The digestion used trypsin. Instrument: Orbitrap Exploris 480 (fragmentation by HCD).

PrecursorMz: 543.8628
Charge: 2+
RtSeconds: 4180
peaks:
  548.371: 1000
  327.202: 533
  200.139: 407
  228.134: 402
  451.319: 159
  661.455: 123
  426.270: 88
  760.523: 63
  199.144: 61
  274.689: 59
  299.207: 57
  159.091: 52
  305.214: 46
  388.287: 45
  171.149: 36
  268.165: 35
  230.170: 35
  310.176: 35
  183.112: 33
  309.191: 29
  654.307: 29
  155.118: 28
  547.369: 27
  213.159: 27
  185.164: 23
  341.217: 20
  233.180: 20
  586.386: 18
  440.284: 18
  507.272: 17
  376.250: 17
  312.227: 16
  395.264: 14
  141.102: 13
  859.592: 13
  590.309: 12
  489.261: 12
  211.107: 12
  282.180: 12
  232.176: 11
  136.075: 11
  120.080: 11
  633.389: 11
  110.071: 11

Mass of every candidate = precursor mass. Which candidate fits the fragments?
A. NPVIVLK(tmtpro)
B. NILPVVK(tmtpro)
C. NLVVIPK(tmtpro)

The peptide is NLVVIPK(tmtpro) (C). Matched b and y ions per candidate: 1 for A, 4 for B and 8 for C.

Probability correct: 98%
Fragment matches: y2 = 548.371, b3 = 327.202, a2 = 200.139, b2 = 228.134, y1 = 451.319, y3 = 661.455, b4 = 426.270, y4 = 760.523, internal-VV = 199.144, a3 = 299.207, cleaved tag = 305.214, internal-VV-CO = 171.149, b3-NH3 = 310.176, b3-H2O = 309.191, internal-LV = 213.159, internal-LV-CO = 185.164, internal-LVV = 312.227, y5 = 859.592, b2-NH3 = 211.107